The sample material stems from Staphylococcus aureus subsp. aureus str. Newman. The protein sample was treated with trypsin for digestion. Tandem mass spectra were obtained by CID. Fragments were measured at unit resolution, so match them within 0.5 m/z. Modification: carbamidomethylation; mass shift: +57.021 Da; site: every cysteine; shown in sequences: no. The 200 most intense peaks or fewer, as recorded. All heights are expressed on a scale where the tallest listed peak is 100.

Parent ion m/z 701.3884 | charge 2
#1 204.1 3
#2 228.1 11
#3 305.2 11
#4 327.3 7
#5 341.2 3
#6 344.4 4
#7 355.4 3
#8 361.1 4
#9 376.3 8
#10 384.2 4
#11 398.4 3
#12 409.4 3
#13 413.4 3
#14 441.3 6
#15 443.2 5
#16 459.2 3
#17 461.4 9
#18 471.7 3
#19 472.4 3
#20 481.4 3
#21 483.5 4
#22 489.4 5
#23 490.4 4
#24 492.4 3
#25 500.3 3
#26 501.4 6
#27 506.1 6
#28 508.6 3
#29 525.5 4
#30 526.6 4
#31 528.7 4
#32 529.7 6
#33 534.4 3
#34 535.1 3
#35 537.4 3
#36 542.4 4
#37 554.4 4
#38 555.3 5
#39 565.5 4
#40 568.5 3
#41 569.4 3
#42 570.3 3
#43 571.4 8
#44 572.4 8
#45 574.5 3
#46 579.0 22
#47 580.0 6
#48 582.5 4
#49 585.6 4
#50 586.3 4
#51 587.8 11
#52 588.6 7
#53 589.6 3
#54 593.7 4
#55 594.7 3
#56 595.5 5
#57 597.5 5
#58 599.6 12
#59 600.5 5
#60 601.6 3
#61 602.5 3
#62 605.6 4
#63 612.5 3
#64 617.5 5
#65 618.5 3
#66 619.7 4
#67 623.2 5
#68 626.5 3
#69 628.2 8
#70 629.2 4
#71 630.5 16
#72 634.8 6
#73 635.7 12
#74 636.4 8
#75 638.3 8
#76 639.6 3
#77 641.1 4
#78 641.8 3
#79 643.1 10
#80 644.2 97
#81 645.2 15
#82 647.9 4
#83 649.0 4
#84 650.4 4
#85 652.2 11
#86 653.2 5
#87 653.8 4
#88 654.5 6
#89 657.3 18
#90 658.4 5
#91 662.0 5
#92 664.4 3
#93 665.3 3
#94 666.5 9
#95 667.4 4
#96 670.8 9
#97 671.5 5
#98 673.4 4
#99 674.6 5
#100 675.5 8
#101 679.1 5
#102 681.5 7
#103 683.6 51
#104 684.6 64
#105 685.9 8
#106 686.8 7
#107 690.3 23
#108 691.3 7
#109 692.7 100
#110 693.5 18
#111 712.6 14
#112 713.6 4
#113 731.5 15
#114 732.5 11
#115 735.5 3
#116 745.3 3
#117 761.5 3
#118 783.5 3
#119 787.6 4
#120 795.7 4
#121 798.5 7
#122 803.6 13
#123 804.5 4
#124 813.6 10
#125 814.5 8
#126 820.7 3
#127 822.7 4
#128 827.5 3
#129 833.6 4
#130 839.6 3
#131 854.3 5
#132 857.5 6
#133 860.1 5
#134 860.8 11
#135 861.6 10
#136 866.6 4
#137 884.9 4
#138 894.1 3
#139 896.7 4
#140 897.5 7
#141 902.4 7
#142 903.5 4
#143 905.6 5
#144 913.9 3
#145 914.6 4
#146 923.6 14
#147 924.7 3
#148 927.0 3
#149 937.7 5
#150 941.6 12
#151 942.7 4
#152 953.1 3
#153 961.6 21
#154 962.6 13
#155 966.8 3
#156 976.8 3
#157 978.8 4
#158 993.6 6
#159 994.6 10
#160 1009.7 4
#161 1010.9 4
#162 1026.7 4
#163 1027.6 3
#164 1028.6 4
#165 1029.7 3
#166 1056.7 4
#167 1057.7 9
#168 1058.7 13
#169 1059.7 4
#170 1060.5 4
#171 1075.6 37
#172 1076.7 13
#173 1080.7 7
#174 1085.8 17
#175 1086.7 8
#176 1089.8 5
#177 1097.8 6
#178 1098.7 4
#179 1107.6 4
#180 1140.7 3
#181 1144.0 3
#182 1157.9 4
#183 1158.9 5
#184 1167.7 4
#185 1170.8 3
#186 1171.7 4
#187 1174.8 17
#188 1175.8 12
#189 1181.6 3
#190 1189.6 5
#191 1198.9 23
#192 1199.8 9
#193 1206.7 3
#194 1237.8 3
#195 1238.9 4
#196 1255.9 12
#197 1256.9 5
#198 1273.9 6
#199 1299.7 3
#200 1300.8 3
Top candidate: DREVVITQSGIGK
Match confidence: 0.99
Could also be: nothing close
Modified residues: none; Monoisotopic mass: 1400.7623 Da; Error: -0.1 ppm; Bond coverage: 10 of 12; Protein's organism: Staphylococcus aureus
Peak annotations:
| m/z | ion |
|---|---|
| 461.4 | y5 |
| 500.3 | b4 |
| 582.5 | b5-17 |
| 599.6 | b5 |
| 600.5 | b5 13C |
| 644.2 | y12^2 |
| 684.6 | a6 |
| 692.7 | precursor-18^2 |
| 712.6 | b6 |
| 713.6 | b6 13C |
| 803.6 | y8 |
| 804.5 | y8 13C |
| 813.6 | b7 |
| 923.6 | b8-18 |
| 941.6 | b8 |
| 942.7 | b8 13C |
| 1028.6 | b9 |
| 1057.7 | a10 |
| 1085.8 | b10 |
| 1086.7 | b10 13C |
| 1198.9 | b11 |
| 1199.8 | b11 13C |
| 1237.8 | b12-18 |
| 1255.9 | b12 |
| 1256.9 | b12 13C |